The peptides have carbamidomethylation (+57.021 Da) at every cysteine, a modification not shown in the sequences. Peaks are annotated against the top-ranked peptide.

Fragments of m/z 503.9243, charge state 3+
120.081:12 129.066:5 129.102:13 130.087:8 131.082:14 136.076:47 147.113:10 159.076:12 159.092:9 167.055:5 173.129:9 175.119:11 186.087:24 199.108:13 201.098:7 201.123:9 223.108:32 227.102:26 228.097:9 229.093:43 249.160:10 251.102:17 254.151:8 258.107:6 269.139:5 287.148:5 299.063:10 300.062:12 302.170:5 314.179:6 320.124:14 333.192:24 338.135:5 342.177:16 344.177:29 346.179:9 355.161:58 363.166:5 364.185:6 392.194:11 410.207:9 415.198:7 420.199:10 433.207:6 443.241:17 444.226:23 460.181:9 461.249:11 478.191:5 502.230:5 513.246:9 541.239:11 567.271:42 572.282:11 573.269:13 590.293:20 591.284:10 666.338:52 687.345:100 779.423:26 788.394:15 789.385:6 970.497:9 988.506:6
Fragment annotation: y5 = 687.345, int(PEQ) = 355.161, Y immonium = 136.076, y5++ = 344.177, y2 = 333.192, y3-NH3 = 444.226, y4 = 590.293, y3-H2O = 443.241, y6 = 788.394, int(SSY-H2O) = 320.124, a2 = 131.082, y4-NH3 = 573.269, y1-H2O = 129.102, b2 = 159.076, y3 = 461.249, int(PEQW) = 541.239, y4-H2O = 572.282, y1 = 147.113, W immonium = 159.092, int(SYL-H2O) = 346.179, y8-H2O = 970.497, b3-H2O = 228.097, y1-NH3 = 130.087, y8 = 988.506, int(SYL) = 364.185, int(SSY) = 338.135, int(SLT) = 302.170
Ranking:
1. ASSYLSLTPEQWK, 0.99
Modified residues: none; Molecular formula: C69H104N16O22; Matched intensity: 50%; Bond coverage: 8 of 12; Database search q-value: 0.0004; Observed mass: 1508.751 Da; Termini: one end was not made by the enzyme

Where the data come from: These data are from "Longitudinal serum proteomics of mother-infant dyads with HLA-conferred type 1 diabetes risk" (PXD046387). The sample was taken from Homo sapiens. Serum diluted in 8 M urea, reduced (DTT), alkylated (IAA), trypsin digested, SepPak desalted; 500 ng on EASY-nLC 1200 with 40 cm C18 column, Q Exactive HF, data-dependent top-15 HCD. The sample: material: serum; clinical group: HLA-conferred type 1 diabetes risk. Protease: trypsin. For these measurements the instrument was Q Exactive HF and fragmentation was done by HCD.